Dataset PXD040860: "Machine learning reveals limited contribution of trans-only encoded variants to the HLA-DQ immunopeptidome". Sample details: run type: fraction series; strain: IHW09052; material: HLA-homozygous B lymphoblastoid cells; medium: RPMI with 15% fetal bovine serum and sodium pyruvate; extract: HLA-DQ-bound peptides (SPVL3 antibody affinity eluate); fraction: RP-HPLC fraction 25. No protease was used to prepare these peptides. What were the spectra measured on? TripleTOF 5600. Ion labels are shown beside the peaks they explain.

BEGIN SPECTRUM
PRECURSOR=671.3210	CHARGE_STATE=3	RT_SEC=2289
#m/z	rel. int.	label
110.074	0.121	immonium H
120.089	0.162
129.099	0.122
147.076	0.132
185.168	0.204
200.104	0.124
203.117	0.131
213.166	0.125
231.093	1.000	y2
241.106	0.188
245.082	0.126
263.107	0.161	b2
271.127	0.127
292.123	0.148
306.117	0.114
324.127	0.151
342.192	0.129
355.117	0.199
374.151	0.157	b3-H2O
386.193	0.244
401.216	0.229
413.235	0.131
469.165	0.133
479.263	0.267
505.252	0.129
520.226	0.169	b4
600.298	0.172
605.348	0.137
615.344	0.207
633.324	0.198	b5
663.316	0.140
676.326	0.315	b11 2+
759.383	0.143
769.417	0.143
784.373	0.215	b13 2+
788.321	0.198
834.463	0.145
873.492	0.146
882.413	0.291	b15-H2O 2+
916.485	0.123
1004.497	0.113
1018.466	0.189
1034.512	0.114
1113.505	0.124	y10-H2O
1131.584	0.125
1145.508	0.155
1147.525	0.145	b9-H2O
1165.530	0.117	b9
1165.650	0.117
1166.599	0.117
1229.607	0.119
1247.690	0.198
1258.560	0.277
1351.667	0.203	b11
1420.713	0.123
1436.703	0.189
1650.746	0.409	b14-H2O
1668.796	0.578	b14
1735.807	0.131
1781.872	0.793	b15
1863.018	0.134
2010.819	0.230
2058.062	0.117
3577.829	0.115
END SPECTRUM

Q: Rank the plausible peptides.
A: FDEKLFTFHADICTLPD [very high]

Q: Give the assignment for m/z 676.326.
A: At m/z 676.326: b11 2+, corresponding to the first 11 residues (FDEKLFTFHAD), charge 2+.

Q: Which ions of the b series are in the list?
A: b2, b4, b5, b9, b11, b13, b14 and b15.

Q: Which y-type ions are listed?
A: y2.

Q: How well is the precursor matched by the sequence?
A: Computed m/z 671.3205, giving +0.7 ppm error.